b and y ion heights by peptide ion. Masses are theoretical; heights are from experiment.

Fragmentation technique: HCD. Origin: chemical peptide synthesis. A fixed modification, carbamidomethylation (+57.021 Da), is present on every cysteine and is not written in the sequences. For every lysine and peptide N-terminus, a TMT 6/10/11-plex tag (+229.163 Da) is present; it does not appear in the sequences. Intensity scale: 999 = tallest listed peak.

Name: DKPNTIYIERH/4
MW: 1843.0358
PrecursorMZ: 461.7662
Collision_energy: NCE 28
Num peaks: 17
156.077 110 y1
277.656 20 y4²⁺
312.178 30 y2
345.197 10 b1
351.731 170 b2²⁺
359.188 70 y5²⁺
400.258 20 b3²⁺
441.220 130 y3
457.279 390 b4²⁺
507.803 999 b5²⁺
554.305 240 y4
563.663 30 b10³⁺
564.345 270 b6²⁺
645.877 100 b7²⁺
702.419 10 b8²⁺
717.368 669 y5
830.452 30 y6

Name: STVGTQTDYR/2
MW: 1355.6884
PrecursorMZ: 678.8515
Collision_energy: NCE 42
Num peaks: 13
175.119 200 y1
317.202 100 b1
338.182 999 y2
418.250 130 b2
453.209 10 y3
517.318 80 b3
574.340 70 b4
675.387 40 b5
803.446 30 b6
840.385 20 y7
939.453 10 y8
1019.521 60 b8
1040.501 10 y9

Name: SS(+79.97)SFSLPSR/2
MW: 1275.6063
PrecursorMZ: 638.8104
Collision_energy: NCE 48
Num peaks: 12
175.119 999 y1
262.151 80 y2
280.164 20 y5²⁺
317.202 310 b1
359.204 509 y3
472.288 120 y4
484.201 30 b2
559.320 90 y5
571.233 10 b3
706.388 40 y6
718.301 10 b4
793.420 60 y7